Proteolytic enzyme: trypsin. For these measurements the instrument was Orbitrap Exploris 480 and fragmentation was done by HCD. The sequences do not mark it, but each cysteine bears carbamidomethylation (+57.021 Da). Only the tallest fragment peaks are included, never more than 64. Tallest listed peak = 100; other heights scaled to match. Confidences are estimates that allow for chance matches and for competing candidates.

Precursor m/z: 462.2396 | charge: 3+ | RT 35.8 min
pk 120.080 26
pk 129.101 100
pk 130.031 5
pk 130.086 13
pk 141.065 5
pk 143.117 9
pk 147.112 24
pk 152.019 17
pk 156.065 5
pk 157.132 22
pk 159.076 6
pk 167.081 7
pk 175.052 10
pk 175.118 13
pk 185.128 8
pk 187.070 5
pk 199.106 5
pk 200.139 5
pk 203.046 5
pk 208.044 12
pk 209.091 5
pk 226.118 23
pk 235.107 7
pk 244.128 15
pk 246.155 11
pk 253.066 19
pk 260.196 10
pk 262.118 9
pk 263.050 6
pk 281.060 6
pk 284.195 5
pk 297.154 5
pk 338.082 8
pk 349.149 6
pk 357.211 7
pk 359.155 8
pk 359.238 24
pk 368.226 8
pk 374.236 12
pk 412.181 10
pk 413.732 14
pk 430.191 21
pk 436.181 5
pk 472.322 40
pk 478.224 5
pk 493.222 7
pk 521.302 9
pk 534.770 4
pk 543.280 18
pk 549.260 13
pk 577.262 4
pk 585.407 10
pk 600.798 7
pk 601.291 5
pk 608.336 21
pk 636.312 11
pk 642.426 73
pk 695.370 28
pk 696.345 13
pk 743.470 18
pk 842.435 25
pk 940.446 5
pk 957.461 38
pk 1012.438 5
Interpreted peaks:
m/z 120.08: imm(F)
m/z 129.10: y1-H2O
m/z 130.09: y1-NH3
m/z 147.11: y1
m/z 157.13: a2
m/z 185.13: b2
m/z 260.20: y2
m/z 349.15: internal-SFN
m/z 357.21: y3-NH3
m/z 359.16: internal-DKD
m/z 374.24: y3
m/z 430.19: internal-ADKD
m/z 436.18: internal-SSFN
m/z 478.22: internal-KDFS
m/z 521.30: y4
m/z 534.77: y9-NH3²⁺
m/z 543.28: b5
m/z 600.80: y10²⁺
m/z 608.34: y5
m/z 636.31: y11²⁺
m/z 695.37: y6
m/z 842.44: y7
m/z 940.45: y8-NH3
m/z 957.46: y8
Sequences that fit:
1) IADKDFSSFNLK, near certain, 99%
Molecular formula: C63H97N15O20
Monoisotopic mass: 1383.7034 Da
Explained intensity: 48%
Backbone bonds with an ion: 10 of 11
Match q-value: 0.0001
Measured neutral mass: 1383.697 Da